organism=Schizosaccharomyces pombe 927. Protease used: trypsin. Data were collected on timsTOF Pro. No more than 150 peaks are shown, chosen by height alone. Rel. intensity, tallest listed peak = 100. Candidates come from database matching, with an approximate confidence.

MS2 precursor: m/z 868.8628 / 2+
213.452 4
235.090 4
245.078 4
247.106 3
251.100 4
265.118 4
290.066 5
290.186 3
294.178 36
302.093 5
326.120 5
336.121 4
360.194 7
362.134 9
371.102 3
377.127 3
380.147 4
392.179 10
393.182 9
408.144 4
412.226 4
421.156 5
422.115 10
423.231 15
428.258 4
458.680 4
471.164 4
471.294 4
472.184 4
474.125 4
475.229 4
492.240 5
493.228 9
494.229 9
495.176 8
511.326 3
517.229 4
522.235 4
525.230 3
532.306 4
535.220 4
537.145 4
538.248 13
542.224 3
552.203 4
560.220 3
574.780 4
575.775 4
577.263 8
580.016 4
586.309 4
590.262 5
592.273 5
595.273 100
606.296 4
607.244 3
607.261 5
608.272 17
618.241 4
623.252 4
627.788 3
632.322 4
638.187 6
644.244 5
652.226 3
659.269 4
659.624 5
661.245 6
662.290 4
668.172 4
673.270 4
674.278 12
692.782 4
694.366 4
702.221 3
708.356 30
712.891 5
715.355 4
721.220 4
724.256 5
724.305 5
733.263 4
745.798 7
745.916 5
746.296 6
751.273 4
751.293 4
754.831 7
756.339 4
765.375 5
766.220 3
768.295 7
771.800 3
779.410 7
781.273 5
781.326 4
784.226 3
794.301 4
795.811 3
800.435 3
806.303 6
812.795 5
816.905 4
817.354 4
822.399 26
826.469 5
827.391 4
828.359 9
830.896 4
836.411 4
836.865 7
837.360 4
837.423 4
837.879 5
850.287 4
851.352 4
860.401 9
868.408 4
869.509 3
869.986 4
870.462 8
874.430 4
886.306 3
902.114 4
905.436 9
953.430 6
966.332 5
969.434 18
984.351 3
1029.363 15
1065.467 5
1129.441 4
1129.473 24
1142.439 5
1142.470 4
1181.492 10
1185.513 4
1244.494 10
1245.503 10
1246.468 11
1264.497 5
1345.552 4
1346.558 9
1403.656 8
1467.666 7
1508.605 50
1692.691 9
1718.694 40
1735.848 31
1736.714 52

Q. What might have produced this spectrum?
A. IDYTDC[+57.0215]M[+15.9949]NIGDEFK (0.99)

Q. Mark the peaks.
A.
y5	595.273
parent	1736.714
y12	1508.605
y2	294.178
y6	708.356
y7	822.399
y9	1129.473
y8	969.434
b8	1029.363
y3	423.231
y4	538.248
y10	1244.494
internal C[+57.0215]M[+15.9949]N	422.115
b3	392.179
y10 M+1	1245.503
internal DYT-H2O	362.134
b4	493.228
y8-CH4SO	905.436
y5-H2O	577.263
y12-H2O 2+	745.798
parent-CH4SO 2+	836.865
b6	768.295
y12-H2O 2+ M+1	746.296
b9	1142.439
y9-CH4SO	1065.467
y11 2+	673.270
internal DC[+57.0215]M[+15.9949]N	537.145
internal DYT	380.147
parent-CH4SO 2+ M+1	837.360
y11	1345.552
internal YT	265.118
internal DE	245.078
internal YT-H2O	247.106

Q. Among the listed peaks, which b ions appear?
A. b3, b4, b6, b8 and b9.

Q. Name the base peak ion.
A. What appears at m/z 595.273 is y5, namely the last 5 residues (GDEFK), charge 1+.